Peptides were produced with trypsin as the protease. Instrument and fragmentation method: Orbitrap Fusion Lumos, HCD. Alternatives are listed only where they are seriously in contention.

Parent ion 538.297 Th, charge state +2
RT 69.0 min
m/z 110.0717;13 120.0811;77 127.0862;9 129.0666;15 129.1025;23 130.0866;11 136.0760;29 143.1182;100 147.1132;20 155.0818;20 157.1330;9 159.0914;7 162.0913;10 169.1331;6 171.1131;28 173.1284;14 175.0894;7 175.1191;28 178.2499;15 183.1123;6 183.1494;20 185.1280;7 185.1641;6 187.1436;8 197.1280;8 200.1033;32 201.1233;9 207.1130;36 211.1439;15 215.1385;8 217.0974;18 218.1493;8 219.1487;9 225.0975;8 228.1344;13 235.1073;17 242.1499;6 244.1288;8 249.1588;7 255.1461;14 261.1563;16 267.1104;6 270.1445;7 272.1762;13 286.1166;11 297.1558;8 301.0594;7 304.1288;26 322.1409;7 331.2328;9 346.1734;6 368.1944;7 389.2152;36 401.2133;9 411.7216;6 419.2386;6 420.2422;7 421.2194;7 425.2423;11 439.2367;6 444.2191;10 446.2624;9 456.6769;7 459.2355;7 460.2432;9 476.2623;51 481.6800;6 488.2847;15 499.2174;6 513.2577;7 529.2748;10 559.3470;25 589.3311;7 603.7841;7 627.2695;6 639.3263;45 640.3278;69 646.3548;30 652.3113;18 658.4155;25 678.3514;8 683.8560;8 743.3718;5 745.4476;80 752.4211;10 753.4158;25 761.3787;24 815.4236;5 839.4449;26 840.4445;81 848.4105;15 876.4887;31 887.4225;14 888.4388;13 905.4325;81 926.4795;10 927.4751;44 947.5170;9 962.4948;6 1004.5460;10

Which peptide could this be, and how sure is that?
1) AGAMSVLDLAK	0.99

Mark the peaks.
b2 at 129.0666, y1-H2O at 129.1025, y1-NH3 at 130.0866, y1 at 147.1132, b3 at 200.1033, y2-NH3 at 201.1233, y2 at 218.1493, y3 at 331.2328, y4 at 446.2624, y5 at 559.3470, y6 at 658.4155, y7 at 745.4476, y8 at 876.4887, y9 at 947.5170, y10 at 1004.5460